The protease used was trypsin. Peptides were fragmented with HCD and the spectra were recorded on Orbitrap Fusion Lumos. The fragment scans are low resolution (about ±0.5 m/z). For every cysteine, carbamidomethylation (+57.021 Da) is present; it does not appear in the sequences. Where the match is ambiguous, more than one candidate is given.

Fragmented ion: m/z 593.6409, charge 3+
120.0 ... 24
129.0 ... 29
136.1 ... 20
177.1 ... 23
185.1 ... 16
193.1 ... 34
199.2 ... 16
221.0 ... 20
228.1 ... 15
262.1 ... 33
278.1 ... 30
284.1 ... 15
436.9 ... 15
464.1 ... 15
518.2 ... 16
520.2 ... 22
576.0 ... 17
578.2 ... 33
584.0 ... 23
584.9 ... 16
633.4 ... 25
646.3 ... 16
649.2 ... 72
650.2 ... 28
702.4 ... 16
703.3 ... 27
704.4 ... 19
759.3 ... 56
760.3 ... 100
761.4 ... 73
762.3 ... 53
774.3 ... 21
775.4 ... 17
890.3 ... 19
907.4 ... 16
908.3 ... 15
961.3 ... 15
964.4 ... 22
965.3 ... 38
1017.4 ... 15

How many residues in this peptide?
Its length is 15 residues.

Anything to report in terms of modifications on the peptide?
Nope.

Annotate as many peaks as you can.
262.1 is y2 +SR, 464.1 is y4 +SD, 578.2 is y5 +N, 649.2 is y6 +A, 890.3 is y8 +QL, 520.2 is b4, 633.4 is b5 +L, 1017.4 is b8 +QQQ, 702.4 is b12^2, 759.3 is b13^2 +D, 136.1 is immonium Y, 650.2 is y6+i

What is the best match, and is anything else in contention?
KYDILQQQLANSDSR
Est. probability: 0.99

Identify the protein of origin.
Uncharacterized protein (A0A913XCH2), residues 2032 to 2046 (shared; other genes: 1).

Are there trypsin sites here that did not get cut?
1 missed: after K1.

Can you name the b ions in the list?
b4, b5, b8, b12 and b13.